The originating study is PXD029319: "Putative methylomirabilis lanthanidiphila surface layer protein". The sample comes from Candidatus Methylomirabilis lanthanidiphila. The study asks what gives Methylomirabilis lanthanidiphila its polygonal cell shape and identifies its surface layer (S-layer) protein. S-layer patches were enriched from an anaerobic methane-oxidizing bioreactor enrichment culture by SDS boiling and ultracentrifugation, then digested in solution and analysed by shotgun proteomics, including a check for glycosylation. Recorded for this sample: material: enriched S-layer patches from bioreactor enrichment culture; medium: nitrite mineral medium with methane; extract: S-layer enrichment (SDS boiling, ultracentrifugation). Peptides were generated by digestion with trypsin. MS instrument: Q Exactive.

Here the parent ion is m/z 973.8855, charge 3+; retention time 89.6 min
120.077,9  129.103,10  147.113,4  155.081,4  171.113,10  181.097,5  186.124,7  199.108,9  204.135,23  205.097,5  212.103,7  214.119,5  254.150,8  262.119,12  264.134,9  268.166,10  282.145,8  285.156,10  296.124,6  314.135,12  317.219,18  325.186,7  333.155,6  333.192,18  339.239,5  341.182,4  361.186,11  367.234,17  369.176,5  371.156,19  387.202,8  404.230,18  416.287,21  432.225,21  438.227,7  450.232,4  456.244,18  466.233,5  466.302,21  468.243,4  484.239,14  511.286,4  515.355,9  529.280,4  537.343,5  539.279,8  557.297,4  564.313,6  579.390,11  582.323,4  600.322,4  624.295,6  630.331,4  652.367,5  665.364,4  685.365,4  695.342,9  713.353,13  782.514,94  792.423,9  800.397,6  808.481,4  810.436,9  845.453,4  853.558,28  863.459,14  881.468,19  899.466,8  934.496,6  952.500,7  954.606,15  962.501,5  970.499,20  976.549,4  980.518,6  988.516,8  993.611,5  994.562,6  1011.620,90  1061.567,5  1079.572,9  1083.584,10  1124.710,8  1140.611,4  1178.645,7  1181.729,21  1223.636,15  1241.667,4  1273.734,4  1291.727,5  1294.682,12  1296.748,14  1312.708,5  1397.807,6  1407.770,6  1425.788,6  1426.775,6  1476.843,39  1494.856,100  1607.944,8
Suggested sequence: FGGVAPTT[-18.0106]SVALGTALPTDGIGTAPGLVVIGK (about even) or FGGVAPTTS[-18.0106]VALGTALPTDGIGTAPGLVVIGK (less likely) or FGGVAPT[-18.0106]TSVALGTALPTDGIGTAPGLVVIGK (less likely)
Source protein: IPTL-CTERM protein sorting domain-containing protein (MELA_00855, A0A564ZIL9); Protein positions: 174-205; Species: Candidatus Methylomirabilis; Neutral mass: 2918.635 Da
Peaks accounted for for the first candidate: 147.113 y1+ | 204.135 y2+ | 317.219 y3+ | 416.287 y4+ | 515.355 y5+ | 782.514 y8+ | 853.558 y9+ | 954.606 y10+ | 1011.620 y11+ | 1124.710 y12+ | 1181.729 y13+ | 1296.748 y14+ | 1397.807 y15+ | 1494.856 y16+ | 1607.944 y17+ | 205.097 b2+ | 262.119 b3+ | 361.186 b4+ | 432.225 b5+ | 529.280 b6+ | 630.331 b7+ | 713.353 b8+ | 800.397 b9+ | 899.466 b10+ | 970.499 b11+ | 1083.584 b12+ | 1140.611 b13+ | 1241.667 b14+ | 1312.708 b15+ | 1425.788 b16+ | 129.103 y1-H2O+ | 186.124 y2-H2O+ | 993.611 y11-H2O+ | 1476.843 y16-H2O+ | 695.342 b8-H2O+ | 952.500 b11-H2O+ | 1223.636 b14-H2O+ | 1294.682 b15-H2O+ | 1407.770 b16-H2O+ | 333.192 a4+ | 404.230 a5+ | 685.365 a8+ | 155.081 PG internal | 171.113 VA internal | 181.097 PT-H2O internal | 199.108 PT internal | 214.119 GGV internal | 264.134 PTT[-18.0106]-H2O internal | 268.166 VAP internal | 282.145 PTT[-18.0106] internal | 285.156 GGVA internal | 296.124 PTD-H2O internal | 314.135 PTD internal | 325.186 GVAP internal | 341.182 T[-18.0106]SVA internal | 367.234 PGLV internal | 369.176 PTT[-18.0106]S internal | 371.156 PTDG internal | 466.302 PGLVV internal | 468.243 PTT[-18.0106]SV internal | 484.239 PTDGI internal | 539.279 PTT[-18.0106]SVA internal | 579.390 PGLVVI internal